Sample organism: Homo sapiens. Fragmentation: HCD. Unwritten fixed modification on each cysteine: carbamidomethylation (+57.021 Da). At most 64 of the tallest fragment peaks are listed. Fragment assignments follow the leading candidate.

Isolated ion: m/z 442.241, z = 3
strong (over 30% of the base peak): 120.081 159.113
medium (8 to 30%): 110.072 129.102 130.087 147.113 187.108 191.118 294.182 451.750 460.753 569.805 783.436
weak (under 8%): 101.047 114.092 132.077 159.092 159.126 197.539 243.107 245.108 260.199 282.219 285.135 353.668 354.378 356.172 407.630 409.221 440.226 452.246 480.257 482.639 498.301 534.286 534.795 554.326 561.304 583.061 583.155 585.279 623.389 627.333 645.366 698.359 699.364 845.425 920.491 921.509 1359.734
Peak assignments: 147.113 [y1 +K], 294.182 [y2 +F], 554.326 [y4 +LF], 783.436 [y6 +TQ], 920.491 [y7 +H], 460.753 [y7++], 534.286 [y8++ +F], 569.805 [y9++ +A], 187.108 [b2 +SV], 129.102 [y1-H2O], 130.087 [y1-NH3], 451.750 [y7-H2O++], 452.246 [y7-NH3++], 159.113 [a2], 285.135 [int FH], 356.172 [int AFH], 480.257 [int HTQL], 110.072 [imm. H], 120.081 [imm. F]
Possible peptides:
#1 SVAFHTQLFFK | 99%
Molecular formula: C65H93N15O15
Calculated mass: 1323.6976 Da
Bond coverage: 7 of 10
Source protein: Exosome complex exonuclease RRP44 (DIS3, Q9Y2L1)
Protein positions: 831-841
Neutral mass: 1323.701 Da
Stretches of unproven order: S1-V2, T6-Q7, L8-F9